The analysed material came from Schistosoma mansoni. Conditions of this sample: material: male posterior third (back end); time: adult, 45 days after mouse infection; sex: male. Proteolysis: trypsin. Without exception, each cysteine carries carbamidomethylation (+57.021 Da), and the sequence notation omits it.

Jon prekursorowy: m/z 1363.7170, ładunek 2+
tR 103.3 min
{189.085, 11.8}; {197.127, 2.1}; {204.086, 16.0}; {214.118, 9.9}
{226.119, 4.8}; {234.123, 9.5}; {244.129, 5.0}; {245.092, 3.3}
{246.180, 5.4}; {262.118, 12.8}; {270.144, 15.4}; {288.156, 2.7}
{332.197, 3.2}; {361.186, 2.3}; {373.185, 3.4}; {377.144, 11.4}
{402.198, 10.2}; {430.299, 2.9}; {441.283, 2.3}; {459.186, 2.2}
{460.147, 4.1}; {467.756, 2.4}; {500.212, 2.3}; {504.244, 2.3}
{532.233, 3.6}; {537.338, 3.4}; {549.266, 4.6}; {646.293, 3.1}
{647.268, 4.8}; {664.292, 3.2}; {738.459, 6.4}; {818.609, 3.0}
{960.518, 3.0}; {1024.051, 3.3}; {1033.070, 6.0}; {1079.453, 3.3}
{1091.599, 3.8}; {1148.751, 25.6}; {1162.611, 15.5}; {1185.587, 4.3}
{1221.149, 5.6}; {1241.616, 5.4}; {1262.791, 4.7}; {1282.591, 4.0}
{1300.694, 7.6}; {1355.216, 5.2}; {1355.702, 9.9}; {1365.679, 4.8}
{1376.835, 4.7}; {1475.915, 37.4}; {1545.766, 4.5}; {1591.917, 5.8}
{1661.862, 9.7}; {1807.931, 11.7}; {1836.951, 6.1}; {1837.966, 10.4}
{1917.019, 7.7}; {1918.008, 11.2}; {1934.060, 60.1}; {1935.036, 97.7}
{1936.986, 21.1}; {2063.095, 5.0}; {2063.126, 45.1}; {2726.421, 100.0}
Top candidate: TSVNFDKPSCDVNNPRPVIGVAIVK, 0.99
Modified residues: only the fixed ones
Chemical formula: C119H196N34O37S
Theoretical neutral mass: 2725.4221 Da
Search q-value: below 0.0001
Neutral mass: 2725.419 Da
Residues the ladder does not order: T1-S2, S9-D11, P15-V21, A22-I23, V24-K25
Matched peaks: y2 = 246.180 | y4 = 430.299 | y11 = 1148.751 | y12 = 1262.791 | y13 = 1376.835 | y14 = 1475.915 | y14^2 = 738.459 | y17 = 1837.966 | y18 = 1935.036 | y19 = 2063.126 | b2 = 189.085 | b3 = 288.156 | b4 = 402.198 | b5 = 549.266 | b6 = 664.292 | y18-H2O = 1917.019 | y18-NH3 = 1918.008 | b3-H2O = 270.144 | b5-NH3 = 532.233 | b6-H2O = 646.293 | b6-NH3 = 647.268 | parent-NH3^2 = 1355.216 | parent = 2726.421 | int(PV) = 197.127 | int(VN) = 214.118 | int(NF-CO) = 234.123 | int(DK) = 244.129 | int(NF) = 262.118 | int(VNF) = 361.186 | int(NFD) = 377.144 | int(PSCD) = 460.147 | int(PVIGVA) = 537.338